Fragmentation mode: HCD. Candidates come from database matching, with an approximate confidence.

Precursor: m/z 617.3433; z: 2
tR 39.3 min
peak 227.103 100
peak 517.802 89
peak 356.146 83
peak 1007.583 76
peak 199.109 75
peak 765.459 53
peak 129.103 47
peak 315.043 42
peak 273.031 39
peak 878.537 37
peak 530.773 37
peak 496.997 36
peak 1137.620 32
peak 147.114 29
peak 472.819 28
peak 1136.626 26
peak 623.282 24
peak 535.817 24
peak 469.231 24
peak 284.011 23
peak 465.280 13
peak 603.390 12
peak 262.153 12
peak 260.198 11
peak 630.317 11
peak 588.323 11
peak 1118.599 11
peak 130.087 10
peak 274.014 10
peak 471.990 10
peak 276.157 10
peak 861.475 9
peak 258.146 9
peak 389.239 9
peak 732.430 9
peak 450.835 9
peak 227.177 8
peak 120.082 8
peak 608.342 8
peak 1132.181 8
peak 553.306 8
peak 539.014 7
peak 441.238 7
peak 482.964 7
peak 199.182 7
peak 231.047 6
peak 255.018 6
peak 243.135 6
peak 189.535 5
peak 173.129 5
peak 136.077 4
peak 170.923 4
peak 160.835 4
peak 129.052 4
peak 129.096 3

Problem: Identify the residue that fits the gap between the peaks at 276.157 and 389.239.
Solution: A residue mass of 113.084, that of leucine or isoleucine (L/I), matches the observed gap of 113.082.

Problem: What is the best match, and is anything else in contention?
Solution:
#1 PEELFTKLEK, very high, 99%

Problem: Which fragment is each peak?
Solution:
| m/z | ion |
|---|---|
| 120.08 | imm F |
| 129.10 | y1-H2O |
| 130.09 | y1-NH3 |
| 147.11 | y1 |
| 199.11 | a2 |
| 227.10 | b2 |
| 243.14 | internal-EL |
| 258.15 | y2-H2O |
| 276.16 | y2 |
| 356.15 | b3 |
| 389.24 | y3 |
| 441.24 | a4 |
| 469.23 | b4 |
| 608.34 | prec-H2O 2+ |
| 765.46 | y6 |
| 878.54 | y7 |
| 1007.58 | y8 |
| 1136.63 | y9 |
| 1137.62 | y9 13C |

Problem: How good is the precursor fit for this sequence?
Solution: Using the theoretical m/z of 617.3399, one obtains an error of +5.5 ppm.

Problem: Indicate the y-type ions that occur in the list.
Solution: y1, y2, y3, y6, y7, y8 and y9.